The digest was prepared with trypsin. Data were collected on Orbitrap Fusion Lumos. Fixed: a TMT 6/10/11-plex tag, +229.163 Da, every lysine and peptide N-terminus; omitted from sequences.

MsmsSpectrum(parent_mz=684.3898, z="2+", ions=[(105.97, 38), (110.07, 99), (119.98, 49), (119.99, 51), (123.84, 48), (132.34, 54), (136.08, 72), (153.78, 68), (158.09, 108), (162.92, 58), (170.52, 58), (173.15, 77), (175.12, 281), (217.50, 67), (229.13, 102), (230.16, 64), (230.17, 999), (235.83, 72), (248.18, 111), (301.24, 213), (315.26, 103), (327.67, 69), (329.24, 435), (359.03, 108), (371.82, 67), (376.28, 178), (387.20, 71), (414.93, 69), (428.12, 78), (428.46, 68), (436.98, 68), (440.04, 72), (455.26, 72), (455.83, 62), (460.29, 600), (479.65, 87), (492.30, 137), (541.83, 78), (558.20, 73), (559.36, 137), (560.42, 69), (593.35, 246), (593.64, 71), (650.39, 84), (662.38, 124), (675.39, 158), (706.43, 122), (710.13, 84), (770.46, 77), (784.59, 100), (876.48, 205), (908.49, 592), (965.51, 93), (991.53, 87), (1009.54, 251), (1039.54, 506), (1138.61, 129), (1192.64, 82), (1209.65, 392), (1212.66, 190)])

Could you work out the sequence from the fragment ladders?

For the precursor at m/z 684.3898 in charge state 2+, the neutral mass is 1366.765 Da.

y series, read from the C-terminus, beginning at water plus a proton (19.018):
y1 175.12: +156.10 = R
y 460.29: +285.17 = a stretch of undetermined residues
y 876.48: +416.19 = a stretch of undetermined residues
y 1039.54: +163.06 = Y
End of the y ladder to MH+: 328.23 = V with the terminal +229.16

b fragments, read from the N-terminus, starting with one proton (1.007):
b1 329.24: +328.23 = V with the terminal +229.16
b2 492.30: +163.06 = Y
b3 593.35: +101.05 = T
b4 706.43: +113.08 = L/I
b6 908.49: +202.06 = a gap that fits A + M, or C + V, or D + S (order open)
b7 1009.54: +101.05 = T
The whole peptide (MH+ - H2O) lies 340.22 above the last b ion, matching a stretch of undetermined residues

Between the cleavages of b 1009.54 and y 175.12, by the precursor mass: 184.12 = a gap that fits A + L/I (order open)

Result: VYTL[gap 202.06]T[gap 184.12]R, incomplete where a mass is shown. L is written for L/I.

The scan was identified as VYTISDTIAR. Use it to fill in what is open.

202.06 Da is SD, whose residues add up to 202.059.
184.12 Da is IA, whose residues add up to 184.121.
Whole peptide: calculated 1366.766 Da, measured 1366.765.

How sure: firm
Peak annotations: 175.12 y1, 460.29 y4, 876.48 y8, 1039.54 y9, 329.24 b1, 492.30 b2, 593.35 b3, 706.43 b4, 908.49 b6, 1009.54 b7, 158.09 y1-NH3, 229.13 y2-NH3, 991.53 b7-H2O, 301.24 a1, 675.39 precursor-H2O^2, 136.08 imm(Y), 230.17 whole tag